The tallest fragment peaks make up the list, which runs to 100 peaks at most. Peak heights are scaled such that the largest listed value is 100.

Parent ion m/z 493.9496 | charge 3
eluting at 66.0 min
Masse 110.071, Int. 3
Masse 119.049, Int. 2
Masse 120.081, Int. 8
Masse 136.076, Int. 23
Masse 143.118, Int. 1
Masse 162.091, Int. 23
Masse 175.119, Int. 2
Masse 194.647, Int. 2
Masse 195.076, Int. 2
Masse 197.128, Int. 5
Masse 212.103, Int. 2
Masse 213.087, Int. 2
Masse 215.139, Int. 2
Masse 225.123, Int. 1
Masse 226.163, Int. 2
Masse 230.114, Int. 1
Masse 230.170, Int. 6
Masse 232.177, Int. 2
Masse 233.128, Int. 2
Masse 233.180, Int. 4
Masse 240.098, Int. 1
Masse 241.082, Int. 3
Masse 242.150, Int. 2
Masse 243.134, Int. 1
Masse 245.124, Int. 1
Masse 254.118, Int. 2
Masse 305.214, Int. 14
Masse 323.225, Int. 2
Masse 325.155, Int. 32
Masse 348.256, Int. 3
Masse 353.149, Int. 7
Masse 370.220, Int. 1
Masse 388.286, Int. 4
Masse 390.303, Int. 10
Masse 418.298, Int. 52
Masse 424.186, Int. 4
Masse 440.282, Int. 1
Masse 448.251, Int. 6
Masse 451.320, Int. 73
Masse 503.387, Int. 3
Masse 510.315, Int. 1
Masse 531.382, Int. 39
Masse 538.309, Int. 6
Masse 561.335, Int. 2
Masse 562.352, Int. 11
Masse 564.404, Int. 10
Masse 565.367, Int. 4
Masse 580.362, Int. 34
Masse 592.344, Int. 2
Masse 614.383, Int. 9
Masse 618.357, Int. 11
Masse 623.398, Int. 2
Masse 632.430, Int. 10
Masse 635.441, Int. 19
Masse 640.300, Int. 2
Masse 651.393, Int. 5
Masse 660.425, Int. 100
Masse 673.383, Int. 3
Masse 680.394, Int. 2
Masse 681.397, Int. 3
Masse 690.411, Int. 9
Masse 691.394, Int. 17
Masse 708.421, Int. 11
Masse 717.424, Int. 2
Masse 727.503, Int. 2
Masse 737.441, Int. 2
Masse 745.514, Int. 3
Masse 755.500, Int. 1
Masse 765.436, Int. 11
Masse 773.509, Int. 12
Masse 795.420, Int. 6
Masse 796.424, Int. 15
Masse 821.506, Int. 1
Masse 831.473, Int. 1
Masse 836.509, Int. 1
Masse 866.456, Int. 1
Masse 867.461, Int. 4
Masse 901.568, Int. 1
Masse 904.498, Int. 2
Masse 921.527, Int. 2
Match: (+304.21)-IFDDAYK(+304.21) (confidence 95%)
Modifications: a TMTpro tag on the N-terminus and a TMTpro tag on K7
Chemical formula: C57[13C]14H108N10[15N]4O19
Calculated mass: 1478.8266 Da
Mass error: +0.2 ppm
Cleavages seen: 6 of 6
Source protein: Vesicle-fusing ATPase (Nsf, Q9QUL6)
Residues: 588-594
Taxon: Rattus norvegicus
Observed mass: 1478.827 Da
Order taken from the database: none
Ion assignments:
Imm-F: 120.081
Imm-Y: 136.076
y1++: 226.163
tag ion: 305.214
a1: 390.303
b1: 418.298
y1: 451.320
b2: 565.367
y2: 614.383
b3: 680.394
b4: 795.420
b5: 866.456

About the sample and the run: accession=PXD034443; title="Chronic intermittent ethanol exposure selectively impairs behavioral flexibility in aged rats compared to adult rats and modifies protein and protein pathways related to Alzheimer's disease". Sample organism: Rattus norvegicus. The proteins had been digested by trypsin. Data were collected on Q Exactive HF.